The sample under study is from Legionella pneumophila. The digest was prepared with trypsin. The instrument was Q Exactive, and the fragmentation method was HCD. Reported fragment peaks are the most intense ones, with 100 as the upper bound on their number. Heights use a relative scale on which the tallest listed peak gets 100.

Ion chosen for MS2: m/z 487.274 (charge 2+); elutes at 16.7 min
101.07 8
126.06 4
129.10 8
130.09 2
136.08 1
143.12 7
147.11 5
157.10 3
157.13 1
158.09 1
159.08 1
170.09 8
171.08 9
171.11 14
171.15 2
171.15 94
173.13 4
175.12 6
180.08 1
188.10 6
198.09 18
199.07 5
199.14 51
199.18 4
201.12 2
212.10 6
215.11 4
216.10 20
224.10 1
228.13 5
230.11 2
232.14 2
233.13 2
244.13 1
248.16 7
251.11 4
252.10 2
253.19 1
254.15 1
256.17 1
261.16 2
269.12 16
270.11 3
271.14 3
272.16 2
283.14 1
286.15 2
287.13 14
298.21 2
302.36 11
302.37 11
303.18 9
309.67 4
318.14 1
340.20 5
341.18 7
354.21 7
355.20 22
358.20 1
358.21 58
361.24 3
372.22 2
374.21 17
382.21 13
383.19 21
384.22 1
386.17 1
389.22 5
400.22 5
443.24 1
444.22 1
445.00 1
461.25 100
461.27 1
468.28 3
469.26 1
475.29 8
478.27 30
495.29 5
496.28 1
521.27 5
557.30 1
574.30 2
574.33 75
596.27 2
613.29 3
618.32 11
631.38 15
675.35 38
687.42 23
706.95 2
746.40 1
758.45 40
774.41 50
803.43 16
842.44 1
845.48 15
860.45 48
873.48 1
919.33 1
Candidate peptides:
  QSALISAAGR (confidence 99%)
Modifications: none
Molecular formula: C40H72N14O14
Calculated mass: 972.5352 Da
Explained intensity: 45%
Precursor neutral mass: 972.533 Da
Peak labels:
101.07: a1
158.09: y1-NH3
159.08: SA internal
173.13: IS-CO internal
175.12: y1
188.10: a2
198.09: b2-H2O
199.07: b2-NH3
201.12: IS internal
212.10: SAA-H2O internal
215.11: y2-NH3
216.10: b2
230.11: SAA internal
232.14: y2
254.15: SAL-H2O internal
269.12: b3-H2O
270.11: b3-NH3
272.16: SAL internal
286.15: y3-NH3
287.13: b3
298.21: ALI internal
303.18: y3
372.22: a4
374.21: y4
382.21: b4-H2O
383.19: b4-NH3
400.22: b4
443.24: y5-H2O
444.22: y5-NH3
461.25: y5
478.27: precursor-H2O++
495.29: b5-H2O
496.28: b5-NH3
557.30: y6-NH3
574.33: y6
687.42: y7
758.45: y8
845.48: y9